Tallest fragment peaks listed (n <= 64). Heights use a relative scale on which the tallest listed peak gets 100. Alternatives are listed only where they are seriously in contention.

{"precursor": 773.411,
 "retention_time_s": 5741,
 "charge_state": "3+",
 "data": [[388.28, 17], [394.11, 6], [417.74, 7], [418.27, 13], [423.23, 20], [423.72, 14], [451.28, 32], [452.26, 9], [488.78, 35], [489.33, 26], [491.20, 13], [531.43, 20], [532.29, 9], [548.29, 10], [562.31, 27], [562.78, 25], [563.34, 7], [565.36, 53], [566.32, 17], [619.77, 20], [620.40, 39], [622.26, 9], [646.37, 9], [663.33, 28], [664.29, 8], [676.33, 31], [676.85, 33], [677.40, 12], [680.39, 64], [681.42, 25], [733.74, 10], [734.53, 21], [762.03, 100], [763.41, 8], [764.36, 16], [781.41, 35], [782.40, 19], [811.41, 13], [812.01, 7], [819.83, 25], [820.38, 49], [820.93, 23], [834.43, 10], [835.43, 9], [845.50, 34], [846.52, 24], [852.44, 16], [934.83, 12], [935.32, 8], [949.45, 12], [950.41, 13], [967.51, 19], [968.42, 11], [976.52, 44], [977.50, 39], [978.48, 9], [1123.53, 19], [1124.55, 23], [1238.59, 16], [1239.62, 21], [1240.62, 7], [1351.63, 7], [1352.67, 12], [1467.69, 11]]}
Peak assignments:
| m/z | ion |
|---|---|
| 417.74 | y5-18(2+) |
| 418.27 | b1 |
| 451.28 | y1 |
| 452.26 | y1 13C |
| 488.78 | b6(2+) |
| 531.43 | b2 |
| 532.29 | b2 13C |
| 548.29 | y2-17 |
| 562.31 | b7(2+) |
| 565.36 | y2 |
| 566.32 | y2 13C |
| 619.77 | b8(2+) |
| 646.37 | b3 |
| 676.85 | b9(2+) |
| 680.39 | y3 |
| 681.42 | y3 13C |
| 733.74 | b10(2+) |
| 763.41 | y4-18 |
| 781.41 | y4 |
| 782.40 | y4 13C |
| 820.38 | b12(2+) |
| 834.43 | y5-18 |
| 845.50 | b5 |
| 852.44 | y5 |
| 949.45 | y6-18 |
| 950.41 | y6-17 |
| 967.51 | y6 |
| 968.42 | y6 13C |
| 976.52 | b6 |
| 1123.53 | b7 |
| 1238.59 | b8 |
| 1351.63 | b9 |
Top candidate: (tmtpro)-LIDQAMFDLDATDNK(tmtpro) (prob. 0.99)
Molecular formula: C89[13C]14H166N20[15N]4O33S; Cleavages seen: 13 of 14; Residues the ladder does not order: Q4-A5

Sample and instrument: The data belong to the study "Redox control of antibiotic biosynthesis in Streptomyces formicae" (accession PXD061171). The sample originates from Streptomyces formicae. Conditions of this sample: material: whole-cell biomass; medium: SFM agar; time: 5 days growth. Digested with trypsin. Data were collected with CID fragmentation on Orbitrap Eclipse. Low-resolution MS/MS; allow 0.5 m/z on fragment masses.